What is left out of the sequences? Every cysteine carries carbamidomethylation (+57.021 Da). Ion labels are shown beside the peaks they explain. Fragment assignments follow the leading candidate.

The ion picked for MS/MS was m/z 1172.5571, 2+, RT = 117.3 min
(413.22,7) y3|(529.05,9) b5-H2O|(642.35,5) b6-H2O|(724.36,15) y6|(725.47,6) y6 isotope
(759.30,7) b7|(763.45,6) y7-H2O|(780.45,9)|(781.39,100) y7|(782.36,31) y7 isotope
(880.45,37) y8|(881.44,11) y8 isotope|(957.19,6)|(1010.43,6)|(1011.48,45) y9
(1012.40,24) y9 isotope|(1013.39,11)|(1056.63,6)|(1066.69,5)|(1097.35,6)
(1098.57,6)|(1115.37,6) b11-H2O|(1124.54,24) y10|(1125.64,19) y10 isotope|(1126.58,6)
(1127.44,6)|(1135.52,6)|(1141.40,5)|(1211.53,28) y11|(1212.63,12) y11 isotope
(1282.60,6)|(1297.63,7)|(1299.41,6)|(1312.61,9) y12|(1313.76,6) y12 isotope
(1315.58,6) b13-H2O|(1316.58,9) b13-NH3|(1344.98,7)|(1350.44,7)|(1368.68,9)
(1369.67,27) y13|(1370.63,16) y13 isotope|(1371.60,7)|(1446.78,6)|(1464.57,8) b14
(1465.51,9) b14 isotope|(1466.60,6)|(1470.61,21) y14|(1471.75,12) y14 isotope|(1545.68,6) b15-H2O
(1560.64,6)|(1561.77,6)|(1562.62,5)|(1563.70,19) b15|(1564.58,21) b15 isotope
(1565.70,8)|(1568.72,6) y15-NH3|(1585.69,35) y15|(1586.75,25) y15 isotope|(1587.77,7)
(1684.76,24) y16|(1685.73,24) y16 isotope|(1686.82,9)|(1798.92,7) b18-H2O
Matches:
  EGCEAIVDTGTSLMVGPVDEVR(+10.01): very strong, 99%
Molecular formula: C90[13C]6H160N22[15N]4O37S2 | Theoretical neutral mass: 2343.0962 Da | Error: +1.5 ppm | Matched intensity: 79% | Bond coverage: 12 of 21 | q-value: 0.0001 | Source protein: Cathepsin D (CTSD, P07339) | Observed mass: 2343.100 Da | Order not shown by the fragments: E1-I6, P17-D19, E20-R22

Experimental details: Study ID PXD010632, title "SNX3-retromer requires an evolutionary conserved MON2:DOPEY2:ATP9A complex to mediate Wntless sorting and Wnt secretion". Material from Homo sapiens was analysed. The protease here was trypsin. For these measurements the instrument was LTQ Orbitrap Velos and fragmentation was done by CID. Low-resolution MS/MS; allow 0.5 m/z on fragment masses.